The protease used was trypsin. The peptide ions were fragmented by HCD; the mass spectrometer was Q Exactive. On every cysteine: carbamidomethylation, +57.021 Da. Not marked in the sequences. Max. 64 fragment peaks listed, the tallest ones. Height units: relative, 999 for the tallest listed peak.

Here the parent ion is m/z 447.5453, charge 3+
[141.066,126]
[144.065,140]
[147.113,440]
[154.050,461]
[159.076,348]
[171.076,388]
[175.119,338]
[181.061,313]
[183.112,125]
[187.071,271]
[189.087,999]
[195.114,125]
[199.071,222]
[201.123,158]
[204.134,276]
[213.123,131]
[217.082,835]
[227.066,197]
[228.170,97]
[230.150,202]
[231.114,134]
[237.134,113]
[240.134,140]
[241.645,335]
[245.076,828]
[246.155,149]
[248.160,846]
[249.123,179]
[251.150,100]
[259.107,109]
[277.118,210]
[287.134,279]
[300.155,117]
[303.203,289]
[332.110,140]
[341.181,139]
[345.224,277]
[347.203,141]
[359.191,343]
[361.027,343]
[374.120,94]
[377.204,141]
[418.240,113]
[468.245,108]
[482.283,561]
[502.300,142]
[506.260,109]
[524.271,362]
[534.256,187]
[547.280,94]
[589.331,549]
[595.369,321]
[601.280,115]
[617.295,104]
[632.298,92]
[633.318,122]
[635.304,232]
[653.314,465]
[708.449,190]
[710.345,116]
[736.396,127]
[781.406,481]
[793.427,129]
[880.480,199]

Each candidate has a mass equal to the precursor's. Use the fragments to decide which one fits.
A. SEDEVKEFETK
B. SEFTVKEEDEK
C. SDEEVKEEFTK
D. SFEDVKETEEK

A, sequence SEDEVKEFETK. b and y ion matches: 9 for A, 2 for B, 7 for C and 1 for D.

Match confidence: confident, 99%
Annotated peaks: {"147.11": "y1", "189.09": "a2", "199.07": "b2-H2O", "217.08": "b2", "230.15": "y2-H2O", "248.16": "y2", "332.11": "b3", "359.19": "y3-H2O", "374.12": "int(EDE)", "377.20": "y3", "506.26": "y4-H2O", "524.27": "y4", "534.26": "int(KEFE)", "635.30": "y5-H2O", "653.31": "y5", "781.41": "y6", "880.48": "y7"}